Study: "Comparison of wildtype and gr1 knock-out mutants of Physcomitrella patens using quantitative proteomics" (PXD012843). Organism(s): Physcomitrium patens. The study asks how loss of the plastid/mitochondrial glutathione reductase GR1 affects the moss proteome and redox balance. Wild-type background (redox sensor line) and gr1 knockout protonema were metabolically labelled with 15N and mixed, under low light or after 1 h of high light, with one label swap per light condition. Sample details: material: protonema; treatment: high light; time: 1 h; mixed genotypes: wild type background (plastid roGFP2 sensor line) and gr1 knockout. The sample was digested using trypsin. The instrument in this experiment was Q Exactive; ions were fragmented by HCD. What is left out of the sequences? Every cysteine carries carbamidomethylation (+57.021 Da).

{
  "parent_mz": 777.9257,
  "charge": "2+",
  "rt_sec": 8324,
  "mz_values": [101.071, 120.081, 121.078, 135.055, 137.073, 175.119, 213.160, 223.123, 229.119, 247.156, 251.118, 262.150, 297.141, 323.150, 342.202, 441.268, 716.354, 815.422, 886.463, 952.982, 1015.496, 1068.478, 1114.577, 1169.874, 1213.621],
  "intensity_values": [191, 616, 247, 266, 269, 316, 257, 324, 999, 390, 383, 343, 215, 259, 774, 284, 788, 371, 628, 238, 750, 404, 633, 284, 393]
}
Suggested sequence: EVIVVEAVPEVESR
Posterior probability: 99%
Modifications: none | Chemical formula: C68H115N17O24 | Error: +4.3 ppm | Explained intensity: 62% | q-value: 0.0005 | Protein: Uncharacterized protein (LOC112274277, A0A2K1IR35) | Protein positions: 3256-3269 | Species: Physcomitrium patens | Residues the ladder does not order: E1-V2, P9-E12
Assigned peaks:
y1 175.119
internal VI 213.160
b2 229.119
y2 262.150
b3 342.202
b4 441.268
y6 716.354
y7 815.422
y8 886.463
y9 1015.496
y10 1114.577
y11 1213.621